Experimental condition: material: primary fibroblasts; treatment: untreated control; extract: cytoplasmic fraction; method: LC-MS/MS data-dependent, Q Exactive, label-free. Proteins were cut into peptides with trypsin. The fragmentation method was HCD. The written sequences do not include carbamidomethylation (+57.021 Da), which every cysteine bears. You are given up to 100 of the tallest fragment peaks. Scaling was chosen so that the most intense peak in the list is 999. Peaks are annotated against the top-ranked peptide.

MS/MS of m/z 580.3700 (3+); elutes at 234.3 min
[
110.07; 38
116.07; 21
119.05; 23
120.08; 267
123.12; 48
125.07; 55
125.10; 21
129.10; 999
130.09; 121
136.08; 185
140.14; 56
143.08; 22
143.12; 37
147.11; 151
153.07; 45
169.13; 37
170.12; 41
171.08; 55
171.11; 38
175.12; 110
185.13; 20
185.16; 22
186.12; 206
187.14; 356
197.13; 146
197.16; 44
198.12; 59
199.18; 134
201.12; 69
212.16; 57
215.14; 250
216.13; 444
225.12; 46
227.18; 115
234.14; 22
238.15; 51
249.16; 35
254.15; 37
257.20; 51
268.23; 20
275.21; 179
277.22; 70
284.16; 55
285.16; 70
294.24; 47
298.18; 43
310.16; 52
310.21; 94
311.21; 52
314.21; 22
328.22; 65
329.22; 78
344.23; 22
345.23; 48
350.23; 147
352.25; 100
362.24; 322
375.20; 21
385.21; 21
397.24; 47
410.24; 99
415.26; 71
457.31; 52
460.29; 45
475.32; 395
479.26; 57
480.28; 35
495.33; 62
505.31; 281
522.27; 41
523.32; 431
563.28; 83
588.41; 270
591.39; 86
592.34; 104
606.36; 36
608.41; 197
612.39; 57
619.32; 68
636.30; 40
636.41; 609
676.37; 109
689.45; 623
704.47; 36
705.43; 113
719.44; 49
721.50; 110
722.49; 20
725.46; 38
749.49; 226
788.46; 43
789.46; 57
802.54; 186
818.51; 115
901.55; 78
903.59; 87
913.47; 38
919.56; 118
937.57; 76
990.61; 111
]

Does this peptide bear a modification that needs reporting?
Yes, the peptide is modified: cyclisation to pyroglutamate on the N-terminus.

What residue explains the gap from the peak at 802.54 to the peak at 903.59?
A residue mass of 101.05, that of threonine (T), matches the observed gap of 101.05.

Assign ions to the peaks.
129.10 y1-18, 689.45 y6, 636.41 b6, 216.13 int(SK), 523.32 b5, 475.32 y4, 187.14 int(TL-28), 362.24 y3, 505.31 b5-18, 588.41 y5, 215.14 int(TL), 749.49 b7, 186.12 int(GK), 608.41 a6, 802.54 y7, 275.21 y2, 147.11 y1, 197.13 a2, 199.18 int(LL-28), 130.09 y1-17, 919.56 b9-18, 818.51 b8-18, 227.18 int(LL), 990.61 y9, 721.50 a7, 410.24 b4, 310.21 int(LTL-18), 903.59 y8, 329.22 int(LSK), 937.57 b9, 415.26 int(LLST), 201.12 int(LS), 328.22 int(LTL), 495.33 a5, 198.12 int(SK-18), 457.31 y4-18, 311.21 int(LSK-18), 257.20 y2-18, 345.23 y6(2+), 225.12 b2, 460.29 b9-18(2+), 171.11 int(LG), 143.12 int(LG-28), 254.15 a3, 314.21 int(LLS), 344.23 y3-18

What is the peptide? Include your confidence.
[-17.0265]-QLGKLLLSTLTLLSKK
Conf.: fairly high, 90%
Also possible: none found